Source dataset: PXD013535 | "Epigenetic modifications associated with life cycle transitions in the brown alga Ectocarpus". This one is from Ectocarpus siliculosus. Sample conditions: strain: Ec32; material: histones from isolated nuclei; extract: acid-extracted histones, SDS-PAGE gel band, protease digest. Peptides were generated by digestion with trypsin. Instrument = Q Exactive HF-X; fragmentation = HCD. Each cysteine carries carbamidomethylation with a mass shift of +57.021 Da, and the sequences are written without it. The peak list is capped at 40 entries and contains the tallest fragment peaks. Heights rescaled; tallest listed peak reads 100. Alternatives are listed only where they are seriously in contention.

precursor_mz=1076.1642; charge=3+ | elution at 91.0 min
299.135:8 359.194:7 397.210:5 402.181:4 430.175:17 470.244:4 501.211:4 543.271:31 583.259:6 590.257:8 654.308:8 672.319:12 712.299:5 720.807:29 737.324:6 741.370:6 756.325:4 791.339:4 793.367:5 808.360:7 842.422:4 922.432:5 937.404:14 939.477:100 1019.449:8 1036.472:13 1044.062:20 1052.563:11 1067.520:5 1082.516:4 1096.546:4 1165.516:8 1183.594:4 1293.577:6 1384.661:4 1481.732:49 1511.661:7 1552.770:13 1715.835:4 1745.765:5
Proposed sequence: NPTNYFAEVEQM(+15.99)AYAPSNMIPGIEPSPDK
Probability: 99%
Formula: C142H212N34O48S2; Error: +2.3 ppm; Backbone bonds with an ion: 18 of 28; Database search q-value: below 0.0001; Protein's organism: Ectocarpus siliculosus; Order not fixed by the main ion series: N1-Y5, M12-A13, S17-N18, G22-I23, P25-S26, P27-K29
Fragment annotation:
299.14,int. PSN
359.19,y3
397.21,int. PGIE
430.18,int. PSNM
470.24,y9++
543.27,y5
590.26,b5
654.31,y6-H2O
672.32,y6
737.32,b6
741.37,y14++
791.34,b7-NH3
808.36,b7
842.42,y8
937.40,b8
939.48,y9
1019.45,b9-NH3
1036.47,b9
1052.56,y10
1165.52,b10
1183.59,y11
1293.58,b11
1384.66,y13
1481.73,y14
1511.66,b13
1552.77,y15
1715.84,y16
1745.77,b15